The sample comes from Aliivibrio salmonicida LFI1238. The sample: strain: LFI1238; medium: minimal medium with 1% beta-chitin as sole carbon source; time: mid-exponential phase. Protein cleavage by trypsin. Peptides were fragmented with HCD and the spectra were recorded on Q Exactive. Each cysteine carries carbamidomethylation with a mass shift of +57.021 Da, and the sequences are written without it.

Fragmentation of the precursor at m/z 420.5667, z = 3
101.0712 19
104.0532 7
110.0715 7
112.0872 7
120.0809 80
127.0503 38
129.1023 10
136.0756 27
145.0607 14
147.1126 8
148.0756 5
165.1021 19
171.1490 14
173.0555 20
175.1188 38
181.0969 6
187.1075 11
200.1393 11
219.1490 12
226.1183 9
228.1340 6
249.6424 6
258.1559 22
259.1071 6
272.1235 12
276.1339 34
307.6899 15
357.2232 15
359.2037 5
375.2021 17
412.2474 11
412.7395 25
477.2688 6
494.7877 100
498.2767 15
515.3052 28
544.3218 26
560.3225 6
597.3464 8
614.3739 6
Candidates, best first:
* GDVFQVVPSRR, probability 99%
Modifications: none; Calculated monoisotopic mass: 1258.6782 Da; Mass error: +0.0 ppm; Intensity explained: 73%; Organism: Aliivibrio salmonicida; Precursor neutral mass: 1258.678 Da
Ions assigned: y1 = 175.12, y4 = 515.31, y4 2+ = 258.16, y5 = 614.37, y5 2+ = 307.69, y6 2+ = 357.22, y8 2+ = 494.79, y9 2+ = 544.32, b2 = 173.06, b3 = 272.12, y4-NH3 = 498.28, y4-NH3 2+ = 249.64, y5-NH3 = 597.35, y7-H2O 2+ = 412.25, y7-NH3 2+ = 412.74, a2 = 145.06, QV-CO internal = 200.14, QV internal = 228.13, FQ internal = 276.13, VFQ internal = 375.20, imm(Q) = 101.07, imm(R-NH3) = 112.09, imm(F) = 120.08